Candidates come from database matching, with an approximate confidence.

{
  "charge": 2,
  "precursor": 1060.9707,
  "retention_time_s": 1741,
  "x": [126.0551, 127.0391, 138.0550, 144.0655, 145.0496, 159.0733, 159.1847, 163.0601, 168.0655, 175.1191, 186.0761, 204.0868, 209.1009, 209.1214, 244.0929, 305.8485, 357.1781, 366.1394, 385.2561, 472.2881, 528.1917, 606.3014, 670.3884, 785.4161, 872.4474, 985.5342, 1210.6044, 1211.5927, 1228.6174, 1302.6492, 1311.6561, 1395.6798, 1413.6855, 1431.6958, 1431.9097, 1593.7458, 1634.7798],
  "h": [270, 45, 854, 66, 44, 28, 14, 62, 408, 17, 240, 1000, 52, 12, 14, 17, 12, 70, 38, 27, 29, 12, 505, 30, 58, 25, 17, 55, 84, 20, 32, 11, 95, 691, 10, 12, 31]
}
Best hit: EN(HexNAc2Hex3)ISDPTSPLR (confidence 90%)
PTMs: an N-glycan of composition HexNAc2Hex3 on N2 | Calculated monoisotopic mass: 2119.9267 Da | Matched intensity: 84% | Cleavages seen: 7 of 10 | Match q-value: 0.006 | Protein's organism: Homo sapiens | Precursor neutral mass: 2119.927 Da | Order not shown by the fragments: E1-N2, P6-T7, P9-L10
Interpreted peaks:
ox HexNAc fragment 138.0550
ox HexNAc fragment 144.0655
ox HexNAc-2H2O 168.0655
y1 175.1191
ox HexNAc-H2O 186.0761
ox HexNAc 204.0868
b2 244.0929
b3 357.1781
ox HexHexNAc 366.1394
y3 385.2561
y4 472.2881
ox Hex2HexNAc 528.1917
y6 670.3884
y7 785.4161
y8 872.4474
y9 985.5342
Y0 1228.6174
Y1 1431.6958
Y2 1634.7798

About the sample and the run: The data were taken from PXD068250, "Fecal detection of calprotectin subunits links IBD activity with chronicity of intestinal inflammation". Sample: Homo sapiens. Digestion of the proteins employed trypsin. Data were collected with HCD fragmentation on Orbitrap Eclipse.